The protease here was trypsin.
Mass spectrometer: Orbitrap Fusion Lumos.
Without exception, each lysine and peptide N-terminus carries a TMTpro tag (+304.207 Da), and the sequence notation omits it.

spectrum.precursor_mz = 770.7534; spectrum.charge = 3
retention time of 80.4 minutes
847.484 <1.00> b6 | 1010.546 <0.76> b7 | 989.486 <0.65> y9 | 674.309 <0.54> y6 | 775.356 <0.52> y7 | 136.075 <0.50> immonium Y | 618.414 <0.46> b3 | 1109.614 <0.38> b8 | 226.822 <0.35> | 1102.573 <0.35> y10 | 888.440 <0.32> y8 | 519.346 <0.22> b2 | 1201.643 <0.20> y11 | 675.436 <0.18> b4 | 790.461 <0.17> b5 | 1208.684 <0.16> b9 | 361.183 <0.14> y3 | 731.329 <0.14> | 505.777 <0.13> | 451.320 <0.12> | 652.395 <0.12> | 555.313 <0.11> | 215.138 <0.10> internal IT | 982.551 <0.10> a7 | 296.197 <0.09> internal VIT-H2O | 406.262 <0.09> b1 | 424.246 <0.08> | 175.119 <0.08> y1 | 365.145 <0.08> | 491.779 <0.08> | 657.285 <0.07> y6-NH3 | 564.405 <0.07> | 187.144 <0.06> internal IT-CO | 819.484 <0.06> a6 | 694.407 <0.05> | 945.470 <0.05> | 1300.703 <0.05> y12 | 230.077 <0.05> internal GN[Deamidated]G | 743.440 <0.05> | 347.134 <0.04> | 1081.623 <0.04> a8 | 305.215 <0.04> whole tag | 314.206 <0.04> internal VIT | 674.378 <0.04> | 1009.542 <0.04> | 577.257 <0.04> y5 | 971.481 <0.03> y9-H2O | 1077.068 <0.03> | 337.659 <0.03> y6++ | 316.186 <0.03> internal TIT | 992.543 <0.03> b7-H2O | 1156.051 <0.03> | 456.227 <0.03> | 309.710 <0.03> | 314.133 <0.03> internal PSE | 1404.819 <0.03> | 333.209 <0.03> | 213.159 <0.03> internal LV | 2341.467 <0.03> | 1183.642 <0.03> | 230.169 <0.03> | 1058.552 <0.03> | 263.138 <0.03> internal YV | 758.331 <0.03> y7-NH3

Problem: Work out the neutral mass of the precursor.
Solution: Taking the proton mass 1.00728 off the m/z and then multiplying by 3 gives 2309.238 Da.

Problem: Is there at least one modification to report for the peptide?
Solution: Yes. Reportable: deamidation on N5.

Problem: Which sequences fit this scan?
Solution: TLVGN[Deamidated]GYVVITITPSEGER (0.99)

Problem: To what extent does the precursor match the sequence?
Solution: By calculation the m/z is 770.7553, which means an error of -2.4 ppm.

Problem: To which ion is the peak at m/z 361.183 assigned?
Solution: Assignment for m/z 361.183: y3, i.e. the last 3 residues (GER), charge 1+.

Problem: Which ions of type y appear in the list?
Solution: y1, y3, y5, y6, y7, y8, y9, y10, y11 and y12.

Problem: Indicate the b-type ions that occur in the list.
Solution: b1, b2, b3, b4, b5, b6, b7, b8 and b9.